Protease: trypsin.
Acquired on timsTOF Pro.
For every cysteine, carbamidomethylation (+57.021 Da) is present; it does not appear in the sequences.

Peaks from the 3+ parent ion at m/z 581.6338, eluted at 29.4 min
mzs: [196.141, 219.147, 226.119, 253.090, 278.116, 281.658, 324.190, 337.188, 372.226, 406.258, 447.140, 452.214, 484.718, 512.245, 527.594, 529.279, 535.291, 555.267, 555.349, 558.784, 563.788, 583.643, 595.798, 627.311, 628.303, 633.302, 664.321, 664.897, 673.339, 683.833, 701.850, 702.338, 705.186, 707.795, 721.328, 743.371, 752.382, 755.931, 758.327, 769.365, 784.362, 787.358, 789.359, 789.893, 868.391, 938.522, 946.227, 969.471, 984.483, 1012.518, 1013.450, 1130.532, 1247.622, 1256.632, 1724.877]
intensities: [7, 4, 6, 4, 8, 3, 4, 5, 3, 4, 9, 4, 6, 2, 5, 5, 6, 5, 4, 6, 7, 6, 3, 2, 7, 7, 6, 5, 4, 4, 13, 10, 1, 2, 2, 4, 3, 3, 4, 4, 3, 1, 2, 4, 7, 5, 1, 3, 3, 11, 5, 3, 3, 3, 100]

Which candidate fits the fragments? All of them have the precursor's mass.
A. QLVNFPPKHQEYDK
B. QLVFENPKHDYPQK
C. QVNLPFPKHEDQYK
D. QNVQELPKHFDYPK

B, i.e. QLVFENPKHDYPQK. Match counts for b and y ions: 1 for A, 7 for B, 0 for C and 0 for D.

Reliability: 99%
Matched peaks: 372.226 y3, 535.291 y4, 787.358 y6, 1012.518 y8, 563.788 y9++, 628.303 y10++, 701.850 y11++, 769.365 y6-H2O, 555.267 y9-NH3++, 324.190 b3-NH3, 938.522 b8-H2O, 595.798 b10-H2O++, 789.893 b13-H2O++